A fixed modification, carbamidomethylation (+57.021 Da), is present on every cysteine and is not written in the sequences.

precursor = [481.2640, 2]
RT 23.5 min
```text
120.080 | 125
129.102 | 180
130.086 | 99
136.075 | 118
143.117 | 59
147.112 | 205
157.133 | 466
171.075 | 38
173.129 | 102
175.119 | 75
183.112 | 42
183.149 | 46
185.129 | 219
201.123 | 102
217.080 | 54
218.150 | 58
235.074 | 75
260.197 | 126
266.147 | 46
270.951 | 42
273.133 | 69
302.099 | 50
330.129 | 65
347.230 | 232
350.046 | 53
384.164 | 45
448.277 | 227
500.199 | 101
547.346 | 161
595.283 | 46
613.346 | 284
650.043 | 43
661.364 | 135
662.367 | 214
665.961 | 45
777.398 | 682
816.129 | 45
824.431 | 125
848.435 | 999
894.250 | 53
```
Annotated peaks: 848.435 is y8, 777.398 is y7, 157.133 is a2, 347.230 is y3, 448.277 is y4, 185.129 is b2, 662.367 is y6, 147.112 is y1, 129.102 is y1-H2O, 547.346 is y5, 260.197 is y2, 173.129 is internal VT-CO, 201.123 is internal VT, 130.086 is y1-NH3, 330.129 is internal DDV, 302.099 is internal ADD, 183.112 is internal VT-H2O
Best candidate: IADDVTSLK
Match confidence: 0.65
Not ruled out: LADDVTSLK, probability 0.35
Leucine and isoleucine cannot be told apart here.
Measured neutral mass: 960.513 Da

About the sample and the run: The digesting enzyme was trypsin. Run on Q Exactive HF, fragmented with HCD.